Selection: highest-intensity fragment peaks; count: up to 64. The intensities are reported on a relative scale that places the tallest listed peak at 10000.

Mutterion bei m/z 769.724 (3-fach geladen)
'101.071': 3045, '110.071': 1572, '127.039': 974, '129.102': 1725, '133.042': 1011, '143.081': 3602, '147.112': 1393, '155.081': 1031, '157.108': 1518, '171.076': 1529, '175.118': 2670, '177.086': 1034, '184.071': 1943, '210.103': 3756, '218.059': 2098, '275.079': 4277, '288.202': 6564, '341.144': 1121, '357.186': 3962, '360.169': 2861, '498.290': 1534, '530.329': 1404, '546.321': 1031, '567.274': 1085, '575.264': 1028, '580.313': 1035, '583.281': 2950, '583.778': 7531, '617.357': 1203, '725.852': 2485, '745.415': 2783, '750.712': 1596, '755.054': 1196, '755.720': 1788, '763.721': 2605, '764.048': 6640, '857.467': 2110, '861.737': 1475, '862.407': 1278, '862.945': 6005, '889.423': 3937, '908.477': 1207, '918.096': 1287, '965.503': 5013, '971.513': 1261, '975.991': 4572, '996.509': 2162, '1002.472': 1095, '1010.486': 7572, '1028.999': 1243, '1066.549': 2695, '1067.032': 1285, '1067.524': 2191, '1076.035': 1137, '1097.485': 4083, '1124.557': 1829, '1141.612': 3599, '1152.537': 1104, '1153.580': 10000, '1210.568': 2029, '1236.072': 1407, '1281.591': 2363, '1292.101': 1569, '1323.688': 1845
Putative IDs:
  RAEPESRPQDAVNPTELELR | fairly confident
Modified residues: none
Bond coverage: 9 of 19
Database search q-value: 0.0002
Residues whose order the peaks leave open: A2-E3, P4-E5, S6-D10, A11-V12, P14-E16, L17-E18
Peak identities:
175.118	y1
288.202	y2
530.329	y4
857.467	y7
971.513	y8
1141.612	y10
862.945	y15^2
975.991	y17^2
1076.035	y19^2
357.186	b3
583.281	b5
583.778	b10^2
725.852	b13^2
889.423	b16^2
1010.486	b18^2
1067.032	b19^2
157.108	y1-H2O
1067.524	y19-NH3^2
575.264	b10-NH3^2
763.721	prec-H2O^3
764.048	prec-NH3^3
341.144	int(PQD)
101.071	imm(Q)

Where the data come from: Organism: Actinia fragacea. Recorded for this sample: extract: SDT buffer protein extract, trypsin digest. Digestion enzyme: trypsin. The instrument was Q Exactive HF.